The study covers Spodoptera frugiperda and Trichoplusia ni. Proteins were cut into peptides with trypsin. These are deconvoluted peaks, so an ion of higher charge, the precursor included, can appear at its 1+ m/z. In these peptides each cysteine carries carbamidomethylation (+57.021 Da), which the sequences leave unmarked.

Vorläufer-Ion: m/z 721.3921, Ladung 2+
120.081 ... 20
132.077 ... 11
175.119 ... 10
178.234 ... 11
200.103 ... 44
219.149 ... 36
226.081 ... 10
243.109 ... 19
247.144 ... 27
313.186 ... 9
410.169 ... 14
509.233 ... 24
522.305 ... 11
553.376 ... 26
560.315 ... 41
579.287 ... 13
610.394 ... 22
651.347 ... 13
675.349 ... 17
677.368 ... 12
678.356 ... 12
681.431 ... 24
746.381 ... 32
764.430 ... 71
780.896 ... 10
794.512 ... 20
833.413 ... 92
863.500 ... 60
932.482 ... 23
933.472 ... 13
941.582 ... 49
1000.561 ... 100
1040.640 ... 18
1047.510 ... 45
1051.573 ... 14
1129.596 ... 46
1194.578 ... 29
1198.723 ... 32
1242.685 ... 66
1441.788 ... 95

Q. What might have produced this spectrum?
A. AQLEHVLEYALR
Confidence in the match: 0.99
Runners-up: none found

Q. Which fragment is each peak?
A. 1000.561 (y8+); 1441.788 (parent+); 764.430 (y6+); 1242.685 (y10+); 863.500 (y7+); 1129.596 (y9+); 200.103 (b2+); 651.347 (y5+); 579.287 (b5+); 677.368 (y11-NH3++); 678.356 (b6+); 522.305 (y4+); 175.119 (y1+); 313.186 (b3+)

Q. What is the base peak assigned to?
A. It is y8+ at m/z 1000.561: the last 8 residues (HVLEYALR), charge 1+.